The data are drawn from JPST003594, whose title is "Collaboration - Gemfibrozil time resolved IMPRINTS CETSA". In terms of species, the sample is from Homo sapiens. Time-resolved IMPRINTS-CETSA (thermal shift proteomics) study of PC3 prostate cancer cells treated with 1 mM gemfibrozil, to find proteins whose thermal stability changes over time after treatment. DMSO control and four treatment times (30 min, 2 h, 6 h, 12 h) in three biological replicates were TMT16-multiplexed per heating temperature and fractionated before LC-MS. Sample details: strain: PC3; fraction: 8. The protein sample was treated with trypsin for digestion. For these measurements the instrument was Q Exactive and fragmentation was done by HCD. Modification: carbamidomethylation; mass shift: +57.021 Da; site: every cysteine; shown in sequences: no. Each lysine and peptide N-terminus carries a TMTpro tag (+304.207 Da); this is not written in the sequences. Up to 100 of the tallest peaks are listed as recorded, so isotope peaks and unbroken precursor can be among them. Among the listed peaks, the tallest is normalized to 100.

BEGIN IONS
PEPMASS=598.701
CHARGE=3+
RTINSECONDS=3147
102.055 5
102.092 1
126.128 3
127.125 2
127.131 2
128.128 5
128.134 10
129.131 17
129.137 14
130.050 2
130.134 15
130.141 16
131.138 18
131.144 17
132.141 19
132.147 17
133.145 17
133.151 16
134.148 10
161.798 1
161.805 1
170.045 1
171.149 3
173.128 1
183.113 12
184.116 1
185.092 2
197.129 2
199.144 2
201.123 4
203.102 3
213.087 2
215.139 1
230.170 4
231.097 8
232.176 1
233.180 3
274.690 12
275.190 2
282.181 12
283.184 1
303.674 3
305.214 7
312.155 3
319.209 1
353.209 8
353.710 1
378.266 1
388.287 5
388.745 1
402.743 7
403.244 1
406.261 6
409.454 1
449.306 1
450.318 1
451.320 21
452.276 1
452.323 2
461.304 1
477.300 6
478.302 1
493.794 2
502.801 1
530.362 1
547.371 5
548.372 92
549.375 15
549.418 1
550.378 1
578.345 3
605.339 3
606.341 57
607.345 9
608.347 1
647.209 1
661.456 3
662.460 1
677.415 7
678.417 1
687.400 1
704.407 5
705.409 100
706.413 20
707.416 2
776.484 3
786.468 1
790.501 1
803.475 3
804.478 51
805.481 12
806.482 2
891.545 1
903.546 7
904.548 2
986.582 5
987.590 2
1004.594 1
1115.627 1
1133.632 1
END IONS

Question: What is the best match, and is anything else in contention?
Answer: TAEVVVTEIPK - almost certain, 99%

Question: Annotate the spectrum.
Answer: 102.055: immonium E, 126.128: reporter, 127.125: reporter, 127.131: reporter, 128.128: reporter, 128.134: reporter, 129.131: reporter, 129.137: reporter, 130.134: reporter, 130.141: reporter, 131.138: reporter, 131.144: reporter, 132.141: reporter, 132.147: reporter, 133.145: reporter, 133.151: reporter, 134.148: reporter, 171.149: VV-CO internal, 173.128: VT-CO internal, 183.113: VT-H2O internal, 184.116: VT-H2O internal isotope, 199.144: VV internal, 201.123: VT internal, 203.102: TE-CO internal, 213.087: TE-H2O internal, 231.097: TE internal, 274.690: y2++, 275.190: y2++ isotope, 305.214: cleaved tag, 378.266: a1, 406.261: b1, 449.306: a2, 451.320: y1, 452.323: y1 isotope, 477.300: b2, 478.302: b2 isotope, 530.362: y2-H2O, 548.372: y2, 549.375: y2 isotope, 550.378: y2 2nd isotope, 578.345: a3, 606.341: b3, 607.345: b3 isotope, 608.347: b3 2nd isotope, 661.456: y3, 662.460: y3 isotope, 677.415: a4, 678.417: a4 isotope, 687.400: b4-H2O, 705.409: b4, 706.413: b4 isotope, 707.416: b4 2nd isotope, 776.484: a5, 786.468: b5-H2O, 790.501: y4, 804.478: b5, 805.481: b5 isotope, 806.482: b5 2nd isotope, 891.545: y5, 903.546: b6, 904.548: b6 isotope, 986.582: b7-H2O, 987.590: b7-H2O isotope, 1004.594: b7, 1115.627: b8-H2O, 1133.632: b8

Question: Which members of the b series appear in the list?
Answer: b1, b2, b3, b4, b5, b6, b7 and b8.